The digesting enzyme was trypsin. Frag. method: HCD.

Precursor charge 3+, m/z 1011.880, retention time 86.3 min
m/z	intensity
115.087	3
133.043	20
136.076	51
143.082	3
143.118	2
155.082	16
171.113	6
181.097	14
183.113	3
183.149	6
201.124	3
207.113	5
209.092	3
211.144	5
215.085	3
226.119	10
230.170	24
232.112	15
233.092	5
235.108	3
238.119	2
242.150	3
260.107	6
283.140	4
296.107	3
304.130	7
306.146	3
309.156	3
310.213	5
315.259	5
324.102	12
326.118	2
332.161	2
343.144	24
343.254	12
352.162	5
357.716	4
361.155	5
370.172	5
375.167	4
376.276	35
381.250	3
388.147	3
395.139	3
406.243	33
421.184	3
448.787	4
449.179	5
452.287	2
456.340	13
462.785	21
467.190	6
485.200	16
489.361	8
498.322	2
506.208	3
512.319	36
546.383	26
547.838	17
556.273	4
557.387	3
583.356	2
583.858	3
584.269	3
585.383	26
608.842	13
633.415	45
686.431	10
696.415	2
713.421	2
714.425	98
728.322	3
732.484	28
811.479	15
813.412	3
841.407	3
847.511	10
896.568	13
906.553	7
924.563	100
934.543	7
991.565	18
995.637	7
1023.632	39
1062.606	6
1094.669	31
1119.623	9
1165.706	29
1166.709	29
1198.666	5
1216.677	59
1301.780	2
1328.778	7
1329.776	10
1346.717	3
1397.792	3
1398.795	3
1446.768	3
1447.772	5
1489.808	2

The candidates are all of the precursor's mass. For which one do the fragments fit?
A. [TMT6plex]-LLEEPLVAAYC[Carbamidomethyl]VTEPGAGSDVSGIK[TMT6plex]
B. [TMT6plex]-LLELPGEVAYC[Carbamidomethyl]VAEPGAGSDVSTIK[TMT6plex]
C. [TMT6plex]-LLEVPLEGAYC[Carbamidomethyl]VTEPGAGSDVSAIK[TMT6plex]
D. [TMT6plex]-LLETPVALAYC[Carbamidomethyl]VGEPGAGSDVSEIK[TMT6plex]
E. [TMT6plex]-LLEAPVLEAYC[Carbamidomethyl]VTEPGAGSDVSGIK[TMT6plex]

Result: A, [TMT6plex]-LLEEPLVAAYC[Carbamidomethyl]VTEPGAGSDVSGIK[TMT6plex].

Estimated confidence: almost certain
Labelled peaks:
- 924.563: b6
- 714.425: b4
- 1216.677: y11
- 136.076: Imm-Y
- 633.415: y4
- 1023.632: b7
- 376.276: y1
- 1094.669: b8
- 1166.709: b9 isotope
- 1165.706: b9
- 732.484: y5
- 585.383: b3
- 546.383: y3
- 230.170: cleaved tag
- 343.144: internal C[Carbamidomethyl]VT-H2O
- 133.043: Imm-C(cam)
- 991.565: y8
- 155.082: internal PG
- 485.200: internal PGAGSD
- 232.112: internal C[Carbamidomethyl]V-CO
- 811.479: b5
- 608.842: y11^2+
- 896.568: a6
- 456.340: b2
- 343.254: b1
- 324.102: internal YC[Carbamidomethyl]
- 226.119: internal PGA
- 686.431: a4
- 1329.776: b10 isotope
- 847.511: y6
- 1119.623: y10
- 489.361: y2
- 995.637: a7
- 934.543: y7
- 1328.778: b10
- 906.553: b6-H2O
- 260.107: internal C[Carbamidomethyl]V
- 1062.606: y9
- 183.149: internal PL-CO
- 171.113: internal VA
- 1198.666: y11-H2O
- 211.144: internal PL
- 310.213: internal PLV
- 207.113: internal AY-CO
- 370.172: internal PGAGS
- 361.155: internal C[Carbamidomethyl]VT
- 1447.772: y13 isotope
- 315.259: a1
- 283.140: internal PGAG
- 201.124: internal VT
- 242.150: internal VAA
- 183.113: internal VT-H2O
- 381.250: internal PLVA
- 1446.768: y13
- 557.387: a3
- 143.082: internal AA
- 395.139: internal AYC[Carbamidomethyl]
- 235.108: internal AY
- 115.087: internal AA-CO
- 296.107: internal YC[Carbamidomethyl]-CO
- 306.146: internal AAY
- 696.415: b4-H2O
- 143.118: internal VA-CO
- 452.287: internal PLVAA